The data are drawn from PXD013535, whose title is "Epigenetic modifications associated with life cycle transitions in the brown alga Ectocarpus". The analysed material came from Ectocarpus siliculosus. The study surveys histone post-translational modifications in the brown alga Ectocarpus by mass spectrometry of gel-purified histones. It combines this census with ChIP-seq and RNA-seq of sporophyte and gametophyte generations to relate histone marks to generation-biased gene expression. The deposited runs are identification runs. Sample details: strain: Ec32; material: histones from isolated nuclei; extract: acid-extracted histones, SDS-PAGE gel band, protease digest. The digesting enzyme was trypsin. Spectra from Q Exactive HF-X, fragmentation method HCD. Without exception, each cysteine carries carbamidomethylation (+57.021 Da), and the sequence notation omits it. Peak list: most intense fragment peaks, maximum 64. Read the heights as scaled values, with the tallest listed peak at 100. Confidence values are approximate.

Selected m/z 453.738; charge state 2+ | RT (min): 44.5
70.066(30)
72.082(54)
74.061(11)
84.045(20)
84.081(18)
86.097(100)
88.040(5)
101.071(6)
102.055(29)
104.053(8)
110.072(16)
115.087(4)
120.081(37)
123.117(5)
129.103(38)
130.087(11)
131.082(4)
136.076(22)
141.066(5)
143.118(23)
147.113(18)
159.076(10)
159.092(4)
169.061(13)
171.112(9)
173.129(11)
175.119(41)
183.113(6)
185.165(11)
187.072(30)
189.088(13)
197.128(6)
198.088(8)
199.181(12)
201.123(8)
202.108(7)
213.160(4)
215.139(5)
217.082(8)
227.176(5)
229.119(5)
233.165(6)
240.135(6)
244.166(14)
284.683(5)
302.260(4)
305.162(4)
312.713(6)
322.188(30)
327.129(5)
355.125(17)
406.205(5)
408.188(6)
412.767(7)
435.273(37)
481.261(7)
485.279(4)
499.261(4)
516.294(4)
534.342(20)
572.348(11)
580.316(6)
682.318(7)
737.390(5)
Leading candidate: EGGEVLFR
Confidence: 99%
Theoretical neutral mass: 905.4607 Da
Matched intensity: 52%
Bonds covered: 5 of 7
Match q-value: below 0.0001
Protein match: Similar to protein tyrosine phosphatase (Esi_0124_0058, D7FIV5)
Residues: 148-155
Taxon: Ectocarpus siliculosus
Neutral mass: 905.461 Da
Order not fixed by the main ion series: E1-G2, G3-E4
Fragment matches: imm(V) = 72.08, imm(E-H2O) = 84.05, imm(L/I) = 86.10, a1 = 102.06, imm(F) = 120.08, a2 = 159.08, b2-H2O = 169.06, y1 = 175.12, int. VL-CO = 185.17, b2 = 187.07, int. EV-CO = 201.12, int. VL = 213.16, int. EV = 229.12, y2-NH3 = 305.16, y2 = 322.19, b4-H2O = 355.13, y3 = 435.27, y4 = 534.34